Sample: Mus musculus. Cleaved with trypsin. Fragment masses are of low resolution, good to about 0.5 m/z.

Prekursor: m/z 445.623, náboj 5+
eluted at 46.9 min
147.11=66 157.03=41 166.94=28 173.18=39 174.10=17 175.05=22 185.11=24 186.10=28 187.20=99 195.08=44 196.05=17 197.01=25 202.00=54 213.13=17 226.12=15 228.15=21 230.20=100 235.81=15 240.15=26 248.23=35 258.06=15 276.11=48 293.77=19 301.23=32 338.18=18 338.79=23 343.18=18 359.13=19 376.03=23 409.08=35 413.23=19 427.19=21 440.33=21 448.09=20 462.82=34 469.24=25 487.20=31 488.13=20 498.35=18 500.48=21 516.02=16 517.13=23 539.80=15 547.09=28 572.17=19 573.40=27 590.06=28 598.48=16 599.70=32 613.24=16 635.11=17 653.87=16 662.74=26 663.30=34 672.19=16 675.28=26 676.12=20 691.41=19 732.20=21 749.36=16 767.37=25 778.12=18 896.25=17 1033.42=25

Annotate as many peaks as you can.
147.11 -> y1; 202.00 -> a2; 230.20 -> b2; 248.23 -> y2; 359.13 -> b3; 469.24 -> b4-H2O; 487.20 -> b4; 663.30 -> y10²⁺; 749.36 -> y6-H2O; 767.37 -> y6; 1033.42 -> y8

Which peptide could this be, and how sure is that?
TQEQISNVKYHEDFEKTK
Chance of being right: 99%

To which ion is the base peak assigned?
That peak, m/z 230.20, is b2: the first 2 residues (TQ), charge 1+.

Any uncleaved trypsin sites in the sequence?
No cut occurred after K9 and K16, so the count is 2.

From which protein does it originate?
LIM zinc-binding domain-containing Nebulette (Nebl, Q9DC07), residues 113 to 130.